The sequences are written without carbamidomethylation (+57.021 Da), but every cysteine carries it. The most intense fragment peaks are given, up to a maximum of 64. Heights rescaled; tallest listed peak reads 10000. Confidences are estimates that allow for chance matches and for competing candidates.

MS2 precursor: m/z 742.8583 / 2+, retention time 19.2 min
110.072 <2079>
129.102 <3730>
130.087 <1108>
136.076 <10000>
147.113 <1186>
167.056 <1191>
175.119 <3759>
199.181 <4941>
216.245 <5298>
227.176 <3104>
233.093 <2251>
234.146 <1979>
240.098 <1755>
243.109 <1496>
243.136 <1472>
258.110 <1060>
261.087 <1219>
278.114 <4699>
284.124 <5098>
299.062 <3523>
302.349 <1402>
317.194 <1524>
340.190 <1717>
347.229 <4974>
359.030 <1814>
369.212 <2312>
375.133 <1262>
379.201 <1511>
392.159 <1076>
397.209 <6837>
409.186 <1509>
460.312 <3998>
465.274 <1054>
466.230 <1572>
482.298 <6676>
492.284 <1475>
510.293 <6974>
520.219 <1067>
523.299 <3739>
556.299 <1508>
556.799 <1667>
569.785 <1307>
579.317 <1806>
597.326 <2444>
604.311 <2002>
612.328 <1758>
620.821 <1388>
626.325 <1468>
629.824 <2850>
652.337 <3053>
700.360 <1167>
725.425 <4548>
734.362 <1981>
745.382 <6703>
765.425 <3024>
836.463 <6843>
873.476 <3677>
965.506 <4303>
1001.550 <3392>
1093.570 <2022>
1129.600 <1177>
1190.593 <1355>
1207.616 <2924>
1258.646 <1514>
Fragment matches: 136.08 (imm Y) | 836.46 (y7) | 278.11 (b2) | 965.51 (y8) | 523.30 (y4) | 129.10 (y1-H2O) | 652.34 (y5) | 765.43 (y6) | 1207.62 (y10) | 1093.57 (y9) | 604.31 (y10²⁺) | 1190.59 (y10-NH3) | 375.13 (b3-NH3) | 261.09 (b2-NH3) | 147.11 (y1) | 130.09 (y1-NH3) | 392.16 (b3) | 520.22 (b4)
Leading candidate: YNNQEALEGYRK (secure, 99%)
Modifications: none; Molecular formula: C64H97N19O22; Error: -2.4 ppm; Intensity explained: 30%; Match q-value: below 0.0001

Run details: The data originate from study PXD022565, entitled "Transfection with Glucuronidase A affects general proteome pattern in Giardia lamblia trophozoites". The sample is from Giardia duodenalis assemblage B. Sample details: strain: WBC6; material: trophozoites; genotype: wild type (untransfected); medium: modified TYI-S-33. Protease used: trypsin. Instrument: Q Exactive HF; fragmentation: HCD.